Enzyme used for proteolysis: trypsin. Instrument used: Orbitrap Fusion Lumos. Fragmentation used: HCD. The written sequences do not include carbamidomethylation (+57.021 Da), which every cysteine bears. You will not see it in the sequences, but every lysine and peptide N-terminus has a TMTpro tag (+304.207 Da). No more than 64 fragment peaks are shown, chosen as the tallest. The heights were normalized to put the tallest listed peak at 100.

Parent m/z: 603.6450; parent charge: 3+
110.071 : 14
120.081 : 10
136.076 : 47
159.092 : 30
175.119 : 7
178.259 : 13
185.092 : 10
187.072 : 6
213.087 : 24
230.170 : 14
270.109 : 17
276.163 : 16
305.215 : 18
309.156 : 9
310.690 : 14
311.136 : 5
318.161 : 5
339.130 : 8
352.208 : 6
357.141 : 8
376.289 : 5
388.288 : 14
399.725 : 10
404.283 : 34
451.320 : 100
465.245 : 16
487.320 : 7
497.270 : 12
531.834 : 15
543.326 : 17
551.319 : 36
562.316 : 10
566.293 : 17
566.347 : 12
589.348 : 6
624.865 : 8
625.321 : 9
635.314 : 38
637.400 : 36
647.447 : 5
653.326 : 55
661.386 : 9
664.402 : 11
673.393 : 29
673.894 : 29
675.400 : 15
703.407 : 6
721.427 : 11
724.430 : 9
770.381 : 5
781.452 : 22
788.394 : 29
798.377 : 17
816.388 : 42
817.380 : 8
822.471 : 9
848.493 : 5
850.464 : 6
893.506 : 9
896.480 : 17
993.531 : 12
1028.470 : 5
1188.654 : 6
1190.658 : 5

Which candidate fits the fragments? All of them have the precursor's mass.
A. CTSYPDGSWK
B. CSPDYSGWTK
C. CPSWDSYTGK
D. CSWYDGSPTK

CTSYPDGSWK, option A.

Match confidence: 0.99
Assigned peaks:
451.320	y1
637.400	y2
724.430	y3
781.452	y4
896.480	y5
993.531	y6
497.270	y6^2+
465.245	b1
566.293	b2
653.326	b3
816.388	b4
1028.470	b6
310.690	y2-NH3^2+
635.314	b3-H2O
798.377	b4-H2O
788.394	a4
185.092	internal-PD-CO
213.087	internal-PD
270.109	internal-PDG
357.141	internal-PDGS
136.076	immonium Y
159.092	immonium W
305.215	tag ion
Another precursor seems to contribute: VM[Oxidation]LGETNPADSKPGTIR/4 at m/z 603.34, with y1 175.119, y5 543.326, b2 551.319, b3 664.402, b4 721.427, b5 850.464